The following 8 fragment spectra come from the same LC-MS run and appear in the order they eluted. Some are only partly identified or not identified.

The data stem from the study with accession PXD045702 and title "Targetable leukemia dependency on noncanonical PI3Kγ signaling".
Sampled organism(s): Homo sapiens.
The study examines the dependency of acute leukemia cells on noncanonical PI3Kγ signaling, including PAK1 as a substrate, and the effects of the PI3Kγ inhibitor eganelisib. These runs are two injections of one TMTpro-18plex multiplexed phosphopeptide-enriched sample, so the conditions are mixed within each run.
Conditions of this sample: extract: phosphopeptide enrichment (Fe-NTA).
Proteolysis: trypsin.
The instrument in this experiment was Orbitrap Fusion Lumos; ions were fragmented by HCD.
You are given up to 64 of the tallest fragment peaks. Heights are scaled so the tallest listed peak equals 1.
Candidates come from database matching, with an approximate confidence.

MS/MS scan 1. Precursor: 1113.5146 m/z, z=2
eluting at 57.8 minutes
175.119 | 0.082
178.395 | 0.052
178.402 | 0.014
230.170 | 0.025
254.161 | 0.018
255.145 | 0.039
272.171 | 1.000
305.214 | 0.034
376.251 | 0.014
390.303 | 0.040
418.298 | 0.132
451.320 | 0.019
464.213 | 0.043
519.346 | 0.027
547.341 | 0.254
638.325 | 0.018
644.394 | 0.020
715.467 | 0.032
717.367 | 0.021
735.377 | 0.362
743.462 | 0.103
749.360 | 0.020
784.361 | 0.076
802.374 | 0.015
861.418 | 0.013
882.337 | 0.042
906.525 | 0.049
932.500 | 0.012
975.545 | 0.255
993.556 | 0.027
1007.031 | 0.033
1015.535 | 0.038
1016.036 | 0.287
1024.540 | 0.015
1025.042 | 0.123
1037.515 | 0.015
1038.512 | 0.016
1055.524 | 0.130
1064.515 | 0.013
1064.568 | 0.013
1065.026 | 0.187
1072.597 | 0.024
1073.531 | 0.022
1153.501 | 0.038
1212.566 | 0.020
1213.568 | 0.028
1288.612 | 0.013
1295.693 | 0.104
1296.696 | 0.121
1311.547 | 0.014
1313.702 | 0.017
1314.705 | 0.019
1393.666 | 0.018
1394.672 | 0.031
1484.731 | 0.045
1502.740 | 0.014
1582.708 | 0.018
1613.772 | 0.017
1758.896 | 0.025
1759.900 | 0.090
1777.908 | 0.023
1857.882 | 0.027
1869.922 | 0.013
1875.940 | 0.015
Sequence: [+304.2071]-LEPVYS[+79.9663]PPGS[+79.9663]PPPGDPR
Assignment confidence: 99%
Calculated monoisotopic mass: 2225.0132 Da
Peak identities:
175.119 | 0.082 "y1"
178.395 | 0.052 "?"
178.402 | 0.014 "?"
230.170 | 0.025 "?"
254.161 | 0.018 "y2-H2O"
255.145 | 0.039 "y2-NH3"
272.171 | 1.000 "y2"
305.214 | 0.034 "tag ion"
376.251 | 0.014 "?"
390.303 | 0.040 "a1"
418.298 | 0.132 "b1"
451.320 | 0.019 "?"
464.213 | 0.043 "internal PPPGD"
519.346 | 0.027 "a2"
547.341 | 0.254 "b2"
638.325 | 0.018 "y6"
644.394 | 0.020 "b3"
715.467 | 0.032 "a4"
717.367 | 0.021 "y7-H2O"
735.377 | 0.362 "y7"
743.462 | 0.103 "b4"
749.360 | 0.020 "?"
784.361 | 0.076 "?"
802.374 | 0.015 "?"
861.418 | 0.013 "y9-H3PO4"
882.337 | 0.042 "?"
906.525 | 0.049 "b5"
932.500 | 0.012 "?"
975.545 | 0.255 "b6-H3PO4"
993.556 | 0.027 "?"
1007.031 | 0.033 "?"
1015.535 | 0.038 "?"
1016.036 | 0.287 "?"
1024.540 | 0.015 "?"
1025.042 | 0.123 "?"
1037.515 | 0.015 "?"
1038.512 | 0.016 "?"
1055.524 | 0.130 "?"
1064.515 | 0.013 "p-H3PO4++"
1064.568 | 0.013 "?"
1065.026 | 0.187 "?"
1072.597 | 0.024 "b7-H3PO4"
1073.531 | 0.022 "b6"
1153.501 | 0.038 "y11"
1212.566 | 0.020 "?"
1213.568 | 0.028 "?"
1288.612 | 0.013 "?"
1295.693 | 0.104 "?"
1296.696 | 0.121 "?"
1311.547 | 0.014 "?"
1313.702 | 0.017 "?"
1314.705 | 0.019 "?"
1393.666 | 0.018 "b10-H3PO4"
1394.672 | 0.031 "?"
1484.731 | 0.045 "?"
1502.740 | 0.014 "?"
1582.708 | 0.018 "?"
1613.772 | 0.017 "?"
1758.896 | 0.025 "?"
1759.900 | 0.090 "?"
1777.908 | 0.023 "?"
1857.882 | 0.027 "?"
1869.922 | 0.013 "?"
1875.940 | 0.015 "?"

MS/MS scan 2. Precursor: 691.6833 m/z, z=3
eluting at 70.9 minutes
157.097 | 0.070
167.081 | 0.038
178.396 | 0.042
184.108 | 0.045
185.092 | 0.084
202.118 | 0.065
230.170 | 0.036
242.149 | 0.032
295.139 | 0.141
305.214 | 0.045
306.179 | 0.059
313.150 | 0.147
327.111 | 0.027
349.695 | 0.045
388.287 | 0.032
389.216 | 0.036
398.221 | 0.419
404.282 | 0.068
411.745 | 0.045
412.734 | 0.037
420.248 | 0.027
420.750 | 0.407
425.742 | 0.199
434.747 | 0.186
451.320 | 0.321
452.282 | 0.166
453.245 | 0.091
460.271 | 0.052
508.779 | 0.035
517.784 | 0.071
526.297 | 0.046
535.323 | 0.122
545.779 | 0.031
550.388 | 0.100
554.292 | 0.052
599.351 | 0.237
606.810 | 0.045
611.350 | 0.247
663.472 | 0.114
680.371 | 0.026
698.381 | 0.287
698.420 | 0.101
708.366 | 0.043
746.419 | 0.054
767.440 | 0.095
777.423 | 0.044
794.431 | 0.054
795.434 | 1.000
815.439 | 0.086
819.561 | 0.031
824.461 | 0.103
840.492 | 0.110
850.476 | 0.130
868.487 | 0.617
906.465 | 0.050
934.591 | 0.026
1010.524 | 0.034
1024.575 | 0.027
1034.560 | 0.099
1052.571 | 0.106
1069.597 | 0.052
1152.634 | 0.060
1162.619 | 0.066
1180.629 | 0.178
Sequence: [+304.2071]-FFVS[+79.9663]TPSQPSC[+57.0215]K[+304.2071]
Assignment confidence: 70%
Other possibilities: [+304.2071]-FFVST[+79.9663]PSQPSC[+57.0215]K[+304.2071] 30%
The peaks do not settle the modification site.
Peak identities for the first candidate:
157.097 | 0.070 "internal PS-CO"
167.081 | 0.038 "internal PS-H2O"
178.396 | 0.042 "?"
184.108 | 0.045 "?"
185.092 | 0.084 "internal PS"
202.118 | 0.065 "?"
230.170 | 0.036 "?"
242.149 | 0.032 "?"
295.139 | 0.141 "internal PSQ-H2O"
305.214 | 0.045 "tag ion"
306.179 | 0.059 "y2++"
313.150 | 0.147 "internal PSQ"
327.111 | 0.027 "?"
349.695 | 0.045 "y3++"
388.287 | 0.032 "?"
389.216 | 0.036 "y4-H2O++"
398.221 | 0.419 "y4++"
404.282 | 0.068 "?"
411.745 | 0.045 "?"
412.734 | 0.037 "?"
420.248 | 0.027 "?"
420.750 | 0.407 "?"
425.742 | 0.199 "?"
434.747 | 0.186 "?"
451.320 | 0.321 "y1"
452.282 | 0.166 "b1"
453.245 | 0.091 "y5-H2O++"
460.271 | 0.052 "?"
508.779 | 0.035 "?"
517.784 | 0.071 "?"
526.297 | 0.046 "?"
535.323 | 0.122 "?"
545.779 | 0.031 "y7-NH3++"
550.388 | 0.100 "?"
554.292 | 0.052 "y7++"
599.351 | 0.237 "b2"
606.810 | 0.045 "?"
611.350 | 0.247 "y2"
663.472 | 0.114 "?"
680.371 | 0.026 "y3-H2O"
698.381 | 0.287 "y3"
698.420 | 0.101 "b3"
708.366 | 0.043 "?"
746.419 | 0.054 "?"
767.440 | 0.095 "b4-H3PO4"
777.423 | 0.044 "y4-H2O"
794.431 | 0.054 "?"
795.434 | 1.000 "y4"
815.439 | 0.086 "?"
819.561 | 0.031 "?"
824.461 | 0.103 "?"
840.492 | 0.110 "?"
850.476 | 0.130 "?"
868.487 | 0.617 "b5-H3PO4"
906.465 | 0.050 "y5-NH3"
934.591 | 0.026 "?"
1010.524 | 0.034 "y6"
1024.575 | 0.027 "?"
1034.560 | 0.099 "?"
1052.571 | 0.106 "b7-H3PO4"
1069.597 | 0.052 "?"
1152.634 | 0.060 "?"
1162.619 | 0.066 "?"
1180.629 | 0.178 "b8-H3PO4"

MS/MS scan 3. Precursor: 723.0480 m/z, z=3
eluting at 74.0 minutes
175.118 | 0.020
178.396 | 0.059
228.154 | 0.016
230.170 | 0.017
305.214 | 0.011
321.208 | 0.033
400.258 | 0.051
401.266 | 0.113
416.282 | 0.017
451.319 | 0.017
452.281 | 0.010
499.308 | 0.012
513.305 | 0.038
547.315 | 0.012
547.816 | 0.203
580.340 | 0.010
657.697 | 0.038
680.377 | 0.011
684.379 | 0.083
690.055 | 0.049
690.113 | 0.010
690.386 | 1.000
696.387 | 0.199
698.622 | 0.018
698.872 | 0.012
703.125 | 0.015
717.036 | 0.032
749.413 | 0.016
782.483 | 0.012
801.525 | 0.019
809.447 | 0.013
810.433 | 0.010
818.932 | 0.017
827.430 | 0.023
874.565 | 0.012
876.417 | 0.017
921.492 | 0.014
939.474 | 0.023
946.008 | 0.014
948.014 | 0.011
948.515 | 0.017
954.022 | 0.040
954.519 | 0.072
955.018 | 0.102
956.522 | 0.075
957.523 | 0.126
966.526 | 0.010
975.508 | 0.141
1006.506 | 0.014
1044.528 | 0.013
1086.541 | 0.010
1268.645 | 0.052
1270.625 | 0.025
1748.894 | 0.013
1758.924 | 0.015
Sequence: [+304.2071]-FQETEFLS[+79.9663]PPRK[+304.2071]
Assignment confidence: 90%
Calculated monoisotopic mass: 2166.1372 Da
Peak identities:
175.118 | 0.020 "?"
178.396 | 0.059 "?"
228.154 | 0.016 "?"
230.170 | 0.017 "?"
305.214 | 0.011 "tag ion"
321.208 | 0.033 "?"
400.258 | 0.051 "?"
401.266 | 0.113 "y4++"
416.282 | 0.017 "?"
451.319 | 0.017 "y1"
452.281 | 0.010 "b1"
499.308 | 0.012 "?"
513.305 | 0.038 "?"
547.315 | 0.012 "?"
547.816 | 0.203 "?"
580.340 | 0.010 "b2"
657.697 | 0.038 "?"
680.377 | 0.011 "?"
684.379 | 0.083 "?"
690.055 | 0.049 "?"
690.113 | 0.010 "?"
690.386 | 1.000 "?"
696.387 | 0.199 "?"
698.622 | 0.018 "?"
698.872 | 0.012 "?"
703.125 | 0.015 "?"
717.036 | 0.032 "?"
749.413 | 0.016 "?"
782.483 | 0.012 "?"
801.525 | 0.019 "y4"
809.447 | 0.013 "y11-H3PO4++"
810.433 | 0.010 "b4"
818.932 | 0.017 "?"
827.430 | 0.023 "?"
874.565 | 0.012 "?"
876.417 | 0.017 "?"
921.492 | 0.014 "?"
939.474 | 0.023 "b5"
946.008 | 0.014 "?"
948.014 | 0.011 "?"
948.515 | 0.017 "?"
954.022 | 0.040 "?"
954.519 | 0.072 "?"
955.018 | 0.102 "?"
956.522 | 0.075 "?"
957.523 | 0.126 "?"
966.526 | 0.010 "?"
975.508 | 0.141 "?"
1006.506 | 0.014 "?"
1044.528 | 0.013 "?"
1086.541 | 0.010 "b6"
1268.645 | 0.052 "b8-H3PO4"
1270.625 | 0.025 "?"
1748.894 | 0.013 "?"
1758.924 | 0.015 "?"

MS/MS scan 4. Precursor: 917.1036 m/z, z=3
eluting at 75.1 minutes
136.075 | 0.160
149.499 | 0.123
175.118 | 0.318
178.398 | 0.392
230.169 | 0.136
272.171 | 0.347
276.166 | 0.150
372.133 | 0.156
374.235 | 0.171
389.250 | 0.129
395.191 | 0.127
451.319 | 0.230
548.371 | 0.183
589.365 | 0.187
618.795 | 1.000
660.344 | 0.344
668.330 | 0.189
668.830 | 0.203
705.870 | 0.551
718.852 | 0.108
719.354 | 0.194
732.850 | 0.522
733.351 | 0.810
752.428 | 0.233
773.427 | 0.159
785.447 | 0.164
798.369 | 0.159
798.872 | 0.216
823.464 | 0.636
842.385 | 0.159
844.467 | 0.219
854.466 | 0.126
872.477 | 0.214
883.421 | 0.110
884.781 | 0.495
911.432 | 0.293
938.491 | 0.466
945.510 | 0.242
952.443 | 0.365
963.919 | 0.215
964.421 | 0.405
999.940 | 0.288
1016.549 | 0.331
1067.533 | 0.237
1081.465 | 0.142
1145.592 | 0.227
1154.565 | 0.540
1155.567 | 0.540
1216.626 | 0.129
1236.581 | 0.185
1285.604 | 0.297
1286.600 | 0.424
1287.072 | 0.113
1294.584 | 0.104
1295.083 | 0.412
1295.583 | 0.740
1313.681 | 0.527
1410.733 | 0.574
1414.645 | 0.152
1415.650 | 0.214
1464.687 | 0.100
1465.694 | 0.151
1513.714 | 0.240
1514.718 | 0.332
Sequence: [+304.2071]-IRC[+57.0215]EEEDVEMSEDAYTVLTR
Assignment confidence: 99%
Calculated monoisotopic mass: 2748.2907 Da
Peak identities:
136.075 | 0.160 "imm(Y)"
149.499 | 0.123 "?"
175.118 | 0.318 "y1"
178.398 | 0.392 "?"
230.169 | 0.136 "?"
272.171 | 0.347 "?"
276.166 | 0.150 "y2"
372.133 | 0.156 "?"
374.235 | 0.171 "?"
389.250 | 0.129 "y3"
395.191 | 0.127 "?"
451.319 | 0.230 "?"
548.371 | 0.183 "?"
589.365 | 0.187 "y5"
618.795 | 1.000 "b7++"
660.344 | 0.344 "?"
668.330 | 0.189 "b8++"
668.830 | 0.203 "b8++ isotope"
705.870 | 0.551 "?"
718.852 | 0.108 "?"
719.354 | 0.194 "?"
732.850 | 0.522 "b9++"
733.351 | 0.810 "b9++ isotope"
752.428 | 0.233 "y6"
773.427 | 0.159 "?"
785.447 | 0.164 "?"
798.369 | 0.159 "b10++"
798.872 | 0.216 "b10++ isotope"
823.464 | 0.636 "y7"
842.385 | 0.159 "?"
844.467 | 0.219 "?"
854.466 | 0.126 "?"
872.477 | 0.214 "?"
883.421 | 0.110 "?"
884.781 | 0.495 "?"
911.432 | 0.293 "p-NH3+++"
938.491 | 0.466 "y8"
945.510 | 0.242 "?"
952.443 | 0.365 "?"
963.919 | 0.215 "b13++"
964.421 | 0.405 "b13++ isotope"
999.940 | 0.288 "?"
1016.549 | 0.331 "?"
1067.533 | 0.237 "y9"
1081.465 | 0.142 "?"
1145.592 | 0.227 "?"
1154.565 | 0.540 "y10"
1155.567 | 0.540 "y10 isotope"
1216.626 | 0.129 "?"
1236.581 | 0.185 "b7"
1285.604 | 0.297 "y11"
1286.600 | 0.424 "y11 isotope"
1287.072 | 0.113 "?"
1294.584 | 0.104 "?"
1295.083 | 0.412 "?"
1295.583 | 0.740 "?"
1313.681 | 0.527 "?"
1410.733 | 0.574 "?"
1414.645 | 0.152 "y12"
1415.650 | 0.214 "y12 isotope"
1464.687 | 0.100 "b9"
1465.694 | 0.151 "b9 isotope"
1513.714 | 0.240 "y13"
1514.718 | 0.332 "y13 isotope"

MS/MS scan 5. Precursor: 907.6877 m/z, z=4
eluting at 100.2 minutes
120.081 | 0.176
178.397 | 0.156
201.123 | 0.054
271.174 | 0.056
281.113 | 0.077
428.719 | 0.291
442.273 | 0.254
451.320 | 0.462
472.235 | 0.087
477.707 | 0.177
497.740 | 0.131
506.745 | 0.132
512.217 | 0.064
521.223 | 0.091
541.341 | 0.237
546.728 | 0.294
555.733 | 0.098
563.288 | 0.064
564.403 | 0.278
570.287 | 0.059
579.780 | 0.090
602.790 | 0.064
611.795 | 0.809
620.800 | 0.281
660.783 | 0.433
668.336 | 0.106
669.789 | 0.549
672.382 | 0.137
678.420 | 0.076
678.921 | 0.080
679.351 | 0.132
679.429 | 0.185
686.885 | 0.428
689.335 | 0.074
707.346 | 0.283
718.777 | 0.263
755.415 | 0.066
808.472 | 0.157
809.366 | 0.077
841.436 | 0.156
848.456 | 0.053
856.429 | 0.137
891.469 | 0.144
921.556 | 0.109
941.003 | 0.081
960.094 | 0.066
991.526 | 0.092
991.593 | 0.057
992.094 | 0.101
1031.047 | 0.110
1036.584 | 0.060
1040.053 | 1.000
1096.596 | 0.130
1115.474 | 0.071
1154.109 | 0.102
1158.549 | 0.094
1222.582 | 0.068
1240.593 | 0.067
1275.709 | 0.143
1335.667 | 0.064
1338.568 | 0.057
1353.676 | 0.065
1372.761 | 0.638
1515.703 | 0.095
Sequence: [+304.2071]-HVMS[+79.9663]DSS[+79.9663]LDLPTVSGQHPPAADIEDLK[+304.2071]
Assignment confidence: 85%
Other possibilities: [+304.2071]-HVMS[+79.9663]DS[+79.9663]SLDLPTVSGQHPPAADIEDLK[+304.2071] 10%
The peaks do not settle the modification site.
Calculated monoisotopic mass: 3626.7226 Da
Peak identities for the first candidate:
120.081 | 0.176 "?"
178.397 | 0.156 "?"
201.123 | 0.054 "internal TV"
271.174 | 0.056 "b2++"
281.113 | 0.077 "?"
428.719 | 0.291 "b5-H3PO4++"
442.273 | 0.254 "b1"
451.320 | 0.462 "y1"
472.235 | 0.087 "b6-H3PO4++"
477.707 | 0.177 "b5++"
497.740 | 0.131 "?"
506.745 | 0.132 "?"
512.217 | 0.064 "b6-H2O++"
521.223 | 0.091 "b6++"
541.341 | 0.237 "b2"
546.728 | 0.294 "?"
555.733 | 0.098 "b7-H3PO4++"
563.288 | 0.064 "?"
564.403 | 0.278 "y2"
570.287 | 0.059 "internal PTVSGQ"
579.780 | 0.090 "?"
602.790 | 0.064 "?"
611.795 | 0.809 "?"
620.800 | 0.281 "?"
660.783 | 0.433 "?"
668.336 | 0.106 "?"
669.789 | 0.549 "b9-H3PO4++"
672.382 | 0.137 "b3"
678.420 | 0.076 "?"
678.921 | 0.080 "?"
679.351 | 0.132 "?"
679.429 | 0.185 "y3"
686.885 | 0.428 "y10++"
689.335 | 0.074 "?"
707.346 | 0.283 "?"
718.777 | 0.263 "b9++"
755.415 | 0.066 "y11++"
808.472 | 0.157 "y4"
809.366 | 0.077 "?"
841.436 | 0.156 "?"
848.456 | 0.053 "?"
856.429 | 0.137 "b5-H3PO4"
891.469 | 0.144 "y14++"
921.556 | 0.109 "y5"
941.003 | 0.081 "y15++"
960.094 | 0.066 "?"
991.526 | 0.092 "y16++"
991.593 | 0.057 "?"
992.094 | 0.101 "?"
1031.047 | 0.110 "y17-H2O++"
1036.584 | 0.060 "y6"
1040.053 | 1.000 "y17++"
1096.596 | 0.130 "y18++"
1115.474 | 0.071 "?"
1154.109 | 0.102 "y19++"
1158.549 | 0.094 "?"
1222.582 | 0.068 "?"
1240.593 | 0.067 "?"
1275.709 | 0.143 "y9"
1335.667 | 0.064 "?"
1338.568 | 0.057 "b9-H3PO4"
1353.676 | 0.065 "?"
1372.761 | 0.638 "y10"
1515.703 | 0.095 "?"

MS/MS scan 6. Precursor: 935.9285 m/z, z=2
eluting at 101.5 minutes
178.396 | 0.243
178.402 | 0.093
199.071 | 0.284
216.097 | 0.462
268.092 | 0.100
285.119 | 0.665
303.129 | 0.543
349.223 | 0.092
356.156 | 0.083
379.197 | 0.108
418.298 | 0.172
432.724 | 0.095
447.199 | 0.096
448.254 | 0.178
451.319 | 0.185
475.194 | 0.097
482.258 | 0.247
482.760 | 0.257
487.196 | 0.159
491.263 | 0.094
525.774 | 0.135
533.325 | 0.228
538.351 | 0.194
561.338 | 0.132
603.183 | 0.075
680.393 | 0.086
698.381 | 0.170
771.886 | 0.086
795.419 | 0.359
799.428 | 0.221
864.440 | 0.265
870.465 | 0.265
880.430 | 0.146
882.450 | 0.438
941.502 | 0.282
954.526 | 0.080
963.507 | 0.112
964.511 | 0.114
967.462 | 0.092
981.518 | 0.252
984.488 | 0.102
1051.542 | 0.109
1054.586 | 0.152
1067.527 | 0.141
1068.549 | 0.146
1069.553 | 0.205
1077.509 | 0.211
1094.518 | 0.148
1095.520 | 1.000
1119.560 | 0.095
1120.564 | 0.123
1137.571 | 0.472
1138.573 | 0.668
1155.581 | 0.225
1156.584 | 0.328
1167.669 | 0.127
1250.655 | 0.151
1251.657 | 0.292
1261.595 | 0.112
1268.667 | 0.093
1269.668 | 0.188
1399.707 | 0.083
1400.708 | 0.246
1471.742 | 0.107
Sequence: [+304.2071]-IDFDSVSSIMASS[+79.9663]Q
Assignment confidence: 95%
Other possibilities: [+304.2071]-IDFDSVSSIMAS[+79.9663]SQ 5%
The peaks do not settle the modification site.
Calculated monoisotopic mass: 1869.8392 Da
Peak identities for the first candidate:
178.396 | 0.243 "?"
178.402 | 0.093 "?"
199.071 | 0.284 "?"
216.097 | 0.462 "y2-H3PO4"
268.092 | 0.100 "?"
285.119 | 0.665 "?"
303.129 | 0.543 "y3-H3PO4"
349.223 | 0.092 "?"
356.156 | 0.083 "?"
379.197 | 0.108 "?"
418.298 | 0.172 "b1"
432.724 | 0.095 "?"
447.199 | 0.096 "?"
448.254 | 0.178 "?"
451.319 | 0.185 "?"
475.194 | 0.097 "?"
482.258 | 0.247 "?"
482.760 | 0.257 "?"
487.196 | 0.159 "?"
491.263 | 0.094 "?"
525.774 | 0.135 "?"
533.325 | 0.228 "b2"
538.351 | 0.194 "?"
561.338 | 0.132 "?"
603.183 | 0.075 "y5"
680.393 | 0.086 "b3"
698.381 | 0.170 "?"
771.886 | 0.086 "?"
795.419 | 0.359 "b4"
799.428 | 0.221 "?"
864.440 | 0.265 "b5-H2O"
870.465 | 0.265 "?"
880.430 | 0.146 "?"
882.450 | 0.438 "b5"
941.502 | 0.282 "?"
954.526 | 0.080 "?"
963.507 | 0.112 "b6-H2O"
964.511 | 0.114 "b6-H2O isotope"
967.462 | 0.092 "?"
981.518 | 0.252 "b6"
984.488 | 0.102 "?"
1051.542 | 0.109 "?"
1054.586 | 0.152 "?"
1067.527 | 0.141 "?"
1068.549 | 0.146 "b7"
1069.553 | 0.205 "?"
1077.509 | 0.211 "?"
1094.518 | 0.148 "?"
1095.520 | 1.000 "?"
1119.560 | 0.095 "?"
1120.564 | 0.123 "?"
1137.571 | 0.472 "b8-H2O"
1138.573 | 0.668 "b8-H2O isotope"
1155.581 | 0.225 "b8"
1156.584 | 0.328 "?"
1167.669 | 0.127 "?"
1250.655 | 0.151 "b9-H2O"
1251.657 | 0.292 "?"
1261.595 | 0.112 "?"
1268.667 | 0.093 "b9"
1269.668 | 0.188 "?"
1399.707 | 0.083 "b10"
1400.708 | 0.246 "?"
1471.742 | 0.107 "?"

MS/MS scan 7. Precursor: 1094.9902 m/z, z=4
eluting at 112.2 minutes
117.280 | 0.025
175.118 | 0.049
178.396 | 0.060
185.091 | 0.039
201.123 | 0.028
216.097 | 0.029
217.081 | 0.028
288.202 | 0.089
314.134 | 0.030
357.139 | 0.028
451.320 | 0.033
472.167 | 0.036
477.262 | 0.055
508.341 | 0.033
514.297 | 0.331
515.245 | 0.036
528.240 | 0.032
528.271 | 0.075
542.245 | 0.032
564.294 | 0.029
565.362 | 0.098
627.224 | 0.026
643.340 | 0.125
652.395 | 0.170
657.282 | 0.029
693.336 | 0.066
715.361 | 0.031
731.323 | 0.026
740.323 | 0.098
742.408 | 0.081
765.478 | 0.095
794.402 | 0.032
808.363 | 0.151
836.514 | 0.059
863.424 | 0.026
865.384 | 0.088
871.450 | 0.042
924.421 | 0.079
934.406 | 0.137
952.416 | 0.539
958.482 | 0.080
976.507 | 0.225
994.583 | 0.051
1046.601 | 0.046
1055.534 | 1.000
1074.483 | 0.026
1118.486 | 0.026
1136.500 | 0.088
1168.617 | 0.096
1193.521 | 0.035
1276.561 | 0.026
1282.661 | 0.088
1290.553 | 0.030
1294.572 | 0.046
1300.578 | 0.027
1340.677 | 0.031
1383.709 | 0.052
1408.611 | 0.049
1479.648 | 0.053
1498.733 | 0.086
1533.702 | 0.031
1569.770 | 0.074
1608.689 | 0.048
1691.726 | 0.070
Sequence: [+304.2071]-GDSEDGSPSGTNAET[+79.9663]PSGDDFSLSLADTNLPSEVEPELR
Assignment confidence: 60%
Other possibilities: [+304.2071]-GDSEDGSPSGTNAETPSGDDFS[+79.9663]LSLADTNLPSEVEPELR 15%; [+304.2071]-GDSEDGSPSGTNAETPSGDDFSLS[+79.9663]LADTNLPSEVEPELR 10%; [+304.2071]-GDSEDGSPSGTNAETPS[+79.9663]GDDFSLSLADTNLPSEVEPELR 10%
The peaks do not settle the modification site.
Peak identities for the first candidate:
117.280 | 0.025 "?"
175.118 | 0.049 "y1"
178.396 | 0.060 "?"
185.091 | 0.039 "internal SP"
201.123 | 0.028 "internal SL"
216.097 | 0.029 "internal TN"
217.081 | 0.028 "internal SE"
288.202 | 0.089 "y2"
314.134 | 0.030 "internal PSE"
357.139 | 0.028 "internal DGSP"
451.320 | 0.033 "?"
472.167 | 0.036 "internal PSGDD"
477.262 | 0.055 "b2"
508.341 | 0.033 "?"
514.297 | 0.331 "y4"
515.245 | 0.036 "?"
528.240 | 0.032 "internal PSGTNA"
528.271 | 0.075 "y9++"
542.245 | 0.032 "internal PSEVE"
564.294 | 0.029 "b3"
565.362 | 0.098 "?"
627.224 | 0.026 "?"
643.340 | 0.125 "y5"
652.395 | 0.170 "?"
657.282 | 0.029 "?"
693.336 | 0.066 "b4"
715.361 | 0.031 "?"
731.323 | 0.026 "?"
740.323 | 0.098 "?"
742.408 | 0.081 "y6"
765.478 | 0.095 "?"
794.402 | 0.032 "?"
808.363 | 0.151 "b5"
836.514 | 0.059 "?"
863.424 | 0.026 "?"
865.384 | 0.088 "b6"
871.450 | 0.042 "y7"
924.421 | 0.079 "a7"
934.406 | 0.137 "b7-H2O"
952.416 | 0.539 "b7"
958.482 | 0.080 "y8"
976.507 | 0.225 "y18-H2O++"
994.583 | 0.051 "?"
1046.601 | 0.046 "?"
1055.534 | 1.000 "y9"
1074.483 | 0.026 "?"
1118.486 | 0.026 "b9-H2O"
1136.500 | 0.088 "b9"
1168.617 | 0.096 "y10"
1193.521 | 0.035 "b10"
1276.561 | 0.026 "b11-H2O"
1282.661 | 0.088 "y11"
1290.553 | 0.030 "?"
1294.572 | 0.046 "b11"
1300.578 | 0.027 "?"
1340.677 | 0.031 "?"
1383.709 | 0.052 "y12"
1408.611 | 0.049 "b12"
1479.648 | 0.053 "b13"
1498.733 | 0.086 "y13"
1533.702 | 0.031 "?"
1569.770 | 0.074 "y14"
1608.689 | 0.048 "b14"
1691.726 | 0.070 "b15-H3PO4"

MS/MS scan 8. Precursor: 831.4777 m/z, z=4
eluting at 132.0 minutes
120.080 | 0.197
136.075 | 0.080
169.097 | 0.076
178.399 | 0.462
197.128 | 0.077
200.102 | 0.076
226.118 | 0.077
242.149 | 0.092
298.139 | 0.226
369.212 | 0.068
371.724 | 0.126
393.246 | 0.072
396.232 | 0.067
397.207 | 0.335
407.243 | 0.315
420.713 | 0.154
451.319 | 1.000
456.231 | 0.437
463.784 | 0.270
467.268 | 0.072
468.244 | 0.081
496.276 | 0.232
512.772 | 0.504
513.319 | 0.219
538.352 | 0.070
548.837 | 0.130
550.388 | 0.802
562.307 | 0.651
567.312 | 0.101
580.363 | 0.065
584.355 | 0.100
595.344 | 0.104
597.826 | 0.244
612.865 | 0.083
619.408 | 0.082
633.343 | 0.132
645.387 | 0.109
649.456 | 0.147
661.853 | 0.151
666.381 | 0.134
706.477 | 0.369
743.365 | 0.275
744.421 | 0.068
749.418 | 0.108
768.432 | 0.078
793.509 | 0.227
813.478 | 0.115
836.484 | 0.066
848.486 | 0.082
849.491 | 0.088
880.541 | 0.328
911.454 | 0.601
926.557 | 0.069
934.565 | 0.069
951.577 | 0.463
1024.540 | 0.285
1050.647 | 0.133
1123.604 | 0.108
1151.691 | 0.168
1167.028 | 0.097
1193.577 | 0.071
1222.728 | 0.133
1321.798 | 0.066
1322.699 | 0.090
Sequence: [+304.2071]-LS[+79.9663]TGPALVAAGLAPAEVVVATVASSGVVK[+304.2071]
Assignment confidence: 70%
Other possibilities: [+304.2071]-LST[+79.9663]GPALVAAGLAPAEVVVATVASSGVVK[+304.2071] 25%
The peaks do not settle the modification site.
Peak identities for the first candidate:
120.080 | 0.197 "?"
136.075 | 0.080 "?"
169.097 | 0.076 "internal PA"
178.399 | 0.462 "?"
197.128 | 0.077 "?"
200.102 | 0.076 "internal AAG"
226.118 | 0.077 "internal GPA"
242.149 | 0.092 "internal VAA"
298.139 | 0.226 "internal PAE"
369.212 | 0.068 "?"
371.724 | 0.126 "?"
393.246 | 0.072 "?"
396.232 | 0.067 "?"
397.207 | 0.335 "internal PAEV"
407.243 | 0.315 "?"
420.713 | 0.154 "?"
451.319 | 1.000 "y1"
456.231 | 0.437 "?"
463.784 | 0.270 "?"
467.268 | 0.072 "?"
468.244 | 0.081 "?"
496.276 | 0.232 "internal PAEVV"
512.772 | 0.504 "?"
513.319 | 0.219 "?"
538.352 | 0.070 "?"
548.837 | 0.130 "?"
550.388 | 0.802 "y2"
562.307 | 0.651 "?"
567.312 | 0.101 "?"
580.363 | 0.065 "?"
584.355 | 0.100 "?"
595.344 | 0.104 "internal PAEVVV"
597.826 | 0.244 "?"
612.865 | 0.083 "?"
619.408 | 0.082 "?"
633.343 | 0.132 "?"
645.387 | 0.109 "b4-H3PO4"
649.456 | 0.147 "y3"
661.853 | 0.151 "?"
666.381 | 0.134 "?"
706.477 | 0.369 "y4"
743.365 | 0.275 "b4"
744.421 | 0.068 "?"
749.418 | 0.108 "?"
768.432 | 0.078 "?"
793.509 | 0.227 "y5"
813.478 | 0.115 "b6-H3PO4"
836.484 | 0.066 "?"
848.486 | 0.082 "?"
849.491 | 0.088 "?"
880.541 | 0.328 "y6"
911.454 | 0.601 "b6"
926.557 | 0.069 "b7-H3PO4"
934.565 | 0.069 "?"
951.577 | 0.463 "y7"
1024.540 | 0.285 "b7"
1050.647 | 0.133 "y8"
1123.604 | 0.108 "b8"
1151.691 | 0.168 "y9"
1167.028 | 0.097 "?"
1193.577 | 0.071 "?"
1222.728 | 0.133 "y10"
1321.798 | 0.066 "y11"
1322.699 | 0.090 "b11"